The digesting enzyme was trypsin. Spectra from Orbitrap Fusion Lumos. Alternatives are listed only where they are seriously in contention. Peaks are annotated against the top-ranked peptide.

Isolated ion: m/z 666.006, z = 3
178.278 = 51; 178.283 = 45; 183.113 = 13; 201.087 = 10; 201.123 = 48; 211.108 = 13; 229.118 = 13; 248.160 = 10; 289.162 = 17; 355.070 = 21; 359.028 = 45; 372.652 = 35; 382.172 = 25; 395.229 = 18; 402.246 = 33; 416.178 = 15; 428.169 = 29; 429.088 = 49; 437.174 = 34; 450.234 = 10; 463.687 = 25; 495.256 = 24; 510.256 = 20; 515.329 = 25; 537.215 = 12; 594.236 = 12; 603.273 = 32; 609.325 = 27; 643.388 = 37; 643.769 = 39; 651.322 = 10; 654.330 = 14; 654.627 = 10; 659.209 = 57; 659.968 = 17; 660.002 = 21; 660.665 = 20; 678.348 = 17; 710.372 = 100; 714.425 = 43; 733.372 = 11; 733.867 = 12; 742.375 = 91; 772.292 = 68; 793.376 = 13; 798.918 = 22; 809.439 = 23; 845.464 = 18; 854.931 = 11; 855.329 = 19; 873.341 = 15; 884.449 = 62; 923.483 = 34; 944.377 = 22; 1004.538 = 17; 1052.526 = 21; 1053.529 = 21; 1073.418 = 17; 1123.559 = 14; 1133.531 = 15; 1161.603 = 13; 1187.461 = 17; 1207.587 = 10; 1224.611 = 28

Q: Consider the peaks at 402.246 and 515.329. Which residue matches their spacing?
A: Subtraction gives 113.083, which matches the residue mass of leucine or isoleucine (L/I) (113.084).

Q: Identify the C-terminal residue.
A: R, arginine.

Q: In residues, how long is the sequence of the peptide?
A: It has 20 residues.

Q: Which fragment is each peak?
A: 201.123 = a2, 211.108 = b2-H2O, 229.118 = b2, 289.162 = y2, 382.172 = b4-H2O, 402.246 = y3, 495.256 = b5-H2O, 515.329 = y4, 643.388 = y5, 660.002 = precursor-H2O^3+, 678.348 = y13^2+, 714.425 = y6, 733.372 = y15-H2O^2+, 733.867 = y15-NH3^2+, 742.375 = y15^2+, 798.918 = y16^2+, 845.464 = y7, 884.449 = y18^2+, 1133.531 = b13-H2O, 1161.603 = y11

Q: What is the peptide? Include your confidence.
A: EVGNIGAGHSASAMAQLLNR (very high)